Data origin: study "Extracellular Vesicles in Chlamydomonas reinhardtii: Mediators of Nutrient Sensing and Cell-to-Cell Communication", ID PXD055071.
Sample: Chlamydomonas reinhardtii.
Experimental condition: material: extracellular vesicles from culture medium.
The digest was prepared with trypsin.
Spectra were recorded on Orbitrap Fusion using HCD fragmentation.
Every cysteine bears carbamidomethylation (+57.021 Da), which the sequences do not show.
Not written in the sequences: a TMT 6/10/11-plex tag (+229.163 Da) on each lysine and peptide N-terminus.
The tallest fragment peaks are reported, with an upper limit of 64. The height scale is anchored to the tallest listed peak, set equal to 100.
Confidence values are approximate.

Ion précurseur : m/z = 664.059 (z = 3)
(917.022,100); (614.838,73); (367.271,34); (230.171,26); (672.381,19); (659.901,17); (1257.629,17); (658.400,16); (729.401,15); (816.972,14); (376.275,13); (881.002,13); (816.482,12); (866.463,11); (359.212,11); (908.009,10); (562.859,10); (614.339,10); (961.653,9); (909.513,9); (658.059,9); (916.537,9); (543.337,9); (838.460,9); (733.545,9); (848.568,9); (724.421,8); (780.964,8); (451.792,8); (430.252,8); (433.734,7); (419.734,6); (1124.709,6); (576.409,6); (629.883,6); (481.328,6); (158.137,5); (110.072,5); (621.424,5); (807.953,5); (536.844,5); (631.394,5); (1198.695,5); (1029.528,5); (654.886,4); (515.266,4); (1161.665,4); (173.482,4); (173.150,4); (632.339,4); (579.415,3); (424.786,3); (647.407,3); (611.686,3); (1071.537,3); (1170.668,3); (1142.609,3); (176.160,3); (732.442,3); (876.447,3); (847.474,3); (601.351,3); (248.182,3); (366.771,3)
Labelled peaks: [(110.072, "immonium H"), (230.171, "whole tag"), (359.212, "b1"), (367.271, "y2(2+)"), (376.275, "y1"), (424.786, "y3(2+)"), (430.252, "b2"), (433.734, "b6(2+)"), (481.328, "y4(2+)"), (515.266, "b7(2+)"), (543.337, "b3"), (562.859, "y5(2+)"), (631.394, "y6(2+)"), (658.059, "prec-18(3+)"), (659.901, "y7(2+)"), (672.381, "b4"), (724.421, "y8(2+)"), (729.401, "b5"), (733.545, "y2"), (780.964, "y9(2+)"), (807.953, "b10(2+)"), (816.482, "y10(2+)"), (838.460, "a6"), (848.568, "y3"), (866.463, "b6"), (961.653, "y4"), (1029.528, "b7"), (1124.709, "y5"), (1142.609, "b8"), (1257.629, "b9")]
Top hit: EAIEGHYIDKK (0.99)
Formula: C82[13C]12H151N18[15N]3O25; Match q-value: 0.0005; From protein: Small ribosomal subunit protein uS17 N-terminal domain-containing protein (CHLRE_12g514500v5, A8JHC3); Protein positions: 47-57; Species: Chlamydomonas reinhardtii; Observed mass: 1989.155 Da; Order taken from the database: none